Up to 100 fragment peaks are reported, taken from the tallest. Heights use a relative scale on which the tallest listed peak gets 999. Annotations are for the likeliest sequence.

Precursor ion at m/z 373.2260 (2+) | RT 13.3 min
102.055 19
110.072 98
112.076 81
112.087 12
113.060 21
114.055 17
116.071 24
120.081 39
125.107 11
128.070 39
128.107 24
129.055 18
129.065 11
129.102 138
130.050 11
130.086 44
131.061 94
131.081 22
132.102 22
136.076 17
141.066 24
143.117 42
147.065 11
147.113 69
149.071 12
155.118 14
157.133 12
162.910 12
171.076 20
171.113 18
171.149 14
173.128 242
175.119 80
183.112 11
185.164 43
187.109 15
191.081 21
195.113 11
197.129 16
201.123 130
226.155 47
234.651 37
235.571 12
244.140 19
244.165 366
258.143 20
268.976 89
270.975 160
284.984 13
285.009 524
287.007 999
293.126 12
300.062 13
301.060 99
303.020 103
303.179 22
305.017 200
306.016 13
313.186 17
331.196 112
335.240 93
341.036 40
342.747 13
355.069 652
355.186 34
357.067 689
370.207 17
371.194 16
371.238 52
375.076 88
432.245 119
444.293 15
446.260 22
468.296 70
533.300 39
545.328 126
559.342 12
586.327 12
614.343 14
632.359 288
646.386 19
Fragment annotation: 129.102 y1-18, 130.086 y1-17, 147.113 y1, 173.128 a2, 183.112 b2-18, 201.123 b2, 226.155 y2-18, 244.165 y2, 313.186 y3-18, 331.196 y3, 432.245 y4, 545.328 y5, 614.343 y6-18, 632.359 y6
Possible identities:
* LSITSPK: 99%
Bonds covered: 6 of 6
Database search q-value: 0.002
Peptide ends: one end was not made by the enzyme
Order not fixed by the main ion series: none

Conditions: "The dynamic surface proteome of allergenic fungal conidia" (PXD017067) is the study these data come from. Protein cleavage by trypsin. The mass spectrometer was Q Exactive.